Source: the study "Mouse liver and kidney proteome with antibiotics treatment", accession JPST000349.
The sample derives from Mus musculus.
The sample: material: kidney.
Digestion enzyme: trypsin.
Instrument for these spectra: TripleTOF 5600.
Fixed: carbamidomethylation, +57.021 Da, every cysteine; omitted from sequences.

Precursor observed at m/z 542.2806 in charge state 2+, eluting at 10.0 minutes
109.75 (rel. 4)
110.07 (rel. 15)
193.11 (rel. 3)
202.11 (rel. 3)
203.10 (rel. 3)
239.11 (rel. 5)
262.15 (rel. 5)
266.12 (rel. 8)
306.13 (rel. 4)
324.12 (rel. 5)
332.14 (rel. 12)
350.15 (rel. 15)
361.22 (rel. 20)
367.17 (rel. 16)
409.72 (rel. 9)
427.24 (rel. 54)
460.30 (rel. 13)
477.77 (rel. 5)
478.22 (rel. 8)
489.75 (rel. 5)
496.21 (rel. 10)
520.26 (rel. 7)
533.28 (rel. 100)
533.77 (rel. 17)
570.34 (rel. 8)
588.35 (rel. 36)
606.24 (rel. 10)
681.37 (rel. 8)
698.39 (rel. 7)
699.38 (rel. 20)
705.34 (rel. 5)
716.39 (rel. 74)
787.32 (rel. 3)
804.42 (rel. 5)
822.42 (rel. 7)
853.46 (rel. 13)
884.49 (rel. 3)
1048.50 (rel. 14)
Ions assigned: 262.15: y(2) +SR, 361.22: y(3) +V, 460.30: y(4) +V, 588.35: y(5) +Q, 716.39: y(6) +Q, 853.46: y(7) +H, 427.24: y(7)++, 496.21: b(4), 822.42: b(7) +QVV, 570.34: y(5)-H2O, 698.39: y(6)-H2O, 699.38: y(6)-NH3, 350.15: b(3)-H2O, 705.34: b(6)-H2O, 533.28: precursor-H2O++, 533.77: precursor-NH3++, 239.11: internal-TH, 367.17: internal-THQ, 110.07: imm H
Likeliest peptide: ETHQQVVSR
Conf.: confident, 99%
Molecular formula: C44H74N16O16 | Calculated monoisotopic mass: 1082.5469 Da | Precursor mass error: -0.2 ppm | Explained intensity: 78% | Precursor neutral mass: 1082.547 Da | Order not shown by the fragments: E1-T2, S8-R9